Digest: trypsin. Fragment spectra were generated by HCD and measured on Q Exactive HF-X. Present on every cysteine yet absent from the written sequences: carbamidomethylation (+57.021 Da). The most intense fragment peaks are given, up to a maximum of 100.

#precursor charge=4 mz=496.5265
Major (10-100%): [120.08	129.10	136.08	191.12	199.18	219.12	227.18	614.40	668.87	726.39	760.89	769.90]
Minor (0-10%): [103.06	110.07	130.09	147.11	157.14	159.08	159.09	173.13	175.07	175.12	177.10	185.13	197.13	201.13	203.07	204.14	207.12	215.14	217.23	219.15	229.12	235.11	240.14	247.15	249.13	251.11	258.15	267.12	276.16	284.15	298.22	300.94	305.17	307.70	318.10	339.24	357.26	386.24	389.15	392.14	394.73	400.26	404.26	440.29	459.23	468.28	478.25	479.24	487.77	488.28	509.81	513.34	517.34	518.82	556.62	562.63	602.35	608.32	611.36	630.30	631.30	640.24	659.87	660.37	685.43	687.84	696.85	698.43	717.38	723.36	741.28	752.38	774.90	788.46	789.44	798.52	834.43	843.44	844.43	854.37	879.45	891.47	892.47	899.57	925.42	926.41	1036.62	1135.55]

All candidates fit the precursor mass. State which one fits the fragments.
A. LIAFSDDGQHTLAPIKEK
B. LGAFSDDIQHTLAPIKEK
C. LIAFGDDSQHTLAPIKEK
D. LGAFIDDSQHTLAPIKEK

A, sequence LIAFSDDGQHTLAPIKEK. Count of matched b and y ions: 19 for A, 11 for B, 16 for C and 11 for D.

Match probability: 0.99
Peak assignments: imm F (120.08) | a2 (199.18) | int AF-CO (191.12) | y14 2+ (769.90) | b2 (227.18) | y1-H2O (129.10) | y5 (614.40) | int AF (219.12) | y13 2+ (726.39) | y12 2+ (668.87) | y14-H2O 2+ (760.89) | y11 2+ (611.36) | y2 (276.16) | y1 (147.11) | y15 2+ (843.44) | y3 (404.26) | y6 (685.43) | y8 (899.57) | y2-H2O (258.15) | int FS-CO (207.12) | b3 (298.22) | int IA-CO (157.14) | y9 (1036.62) | y7 (798.52) | int IA (185.13) | y5 2+ (307.70) | imm H (110.07) | y1-NH3 (130.09) | int FS (235.11) | y15-H2O 2+ (834.43) | int TL (215.14) | y9 2+ (518.82) | int PIK (339.24) | y15 3+ (562.63) | y13-H2O 2+ (717.38) | int SD (203.07) | y11-H2O 2+ (602.35) | int PIKE (468.28) | int SD-CO (175.07) | y4 (517.34) | int TL-H2O (197.13) | int SDD (318.10) | y12-H2O 2+ (659.87) | y3-H2O (386.24) | y9-H2O 2+ (509.81)